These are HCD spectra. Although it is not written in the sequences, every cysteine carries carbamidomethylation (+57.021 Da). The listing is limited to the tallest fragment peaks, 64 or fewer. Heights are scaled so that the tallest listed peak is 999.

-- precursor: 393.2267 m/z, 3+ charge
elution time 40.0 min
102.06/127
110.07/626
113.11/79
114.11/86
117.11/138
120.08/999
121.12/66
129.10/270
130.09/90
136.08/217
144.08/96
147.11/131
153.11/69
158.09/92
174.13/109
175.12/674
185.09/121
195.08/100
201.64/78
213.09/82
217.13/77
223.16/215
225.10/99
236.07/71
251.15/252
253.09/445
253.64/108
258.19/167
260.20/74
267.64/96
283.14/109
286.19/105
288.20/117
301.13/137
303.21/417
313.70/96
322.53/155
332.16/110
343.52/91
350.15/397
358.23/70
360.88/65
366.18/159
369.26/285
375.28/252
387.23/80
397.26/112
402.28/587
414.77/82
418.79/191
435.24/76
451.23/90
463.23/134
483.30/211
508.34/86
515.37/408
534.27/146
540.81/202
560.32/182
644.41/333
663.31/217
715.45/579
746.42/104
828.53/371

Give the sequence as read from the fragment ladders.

At charge 3+, a precursor m/z of 393.2267 gives a neutral mass of 1176.658 Da.

y series (read from the C-terminus; start 19.018, water plus a proton):
y1 175.12: +156.10 = R
y2 303.21: +128.09 = K
y3 402.28: +99.07 = V
y4 515.37: +113.09 = L/I
y5 644.41: +129.04 = E
y6 715.45: +71.04 = A
y7 828.53: +113.08 = L/I
From the last y ion to the intact peptide (MH+): 349.14 = perhaps W + Y (order unknown)

The b series is read from the N-terminus and starts from a proton (1.007):
b2 213.09: +212.08 = perhaps D + P (order unknown)
b3 350.15: +137.06 = H
b4 463.23: +113.08 = L/I
b5 534.27: +71.04 = A
b6 663.31: +129.04 = E

Partial sequence: {212.08}HLAELVKR. I and L are not distinguished.

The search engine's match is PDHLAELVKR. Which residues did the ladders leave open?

212.08 Da is PD, whose residues add up to 212.080.
Its calculated mass is 1176.662 Da, and the precursor gives 1176.658.

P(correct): 0.99
Marked peaks:
y1	175.12
immonium H	110.07
y3	402.28
y6	715.45
int DH	253.09
y2	303.21
y4	515.37
b3	350.15
y7	828.53
y5	644.41
int HL	251.15
b6	663.31
int HL-CO	223.16
y8^2+	483.30
y9^2+	540.81
y4^2+	258.19
int DHL	366.18
y8^3+	322.53
b5	534.27
b4	463.23
immonium E	102.06
a2	185.09
b6^2+	332.16
y2-NH3	286.19
b2-H2O	195.08
int DH-CO	225.10
y5-H2O^2+	313.70
b5^2+	267.64
y1-NH3	158.09
int HLAE	451.23
y7^2+	414.77
b2	213.09
parent-H2O^3+	387.23
y3^2+	201.64
a4	435.24
y6^2+	358.23
y9^3+	360.88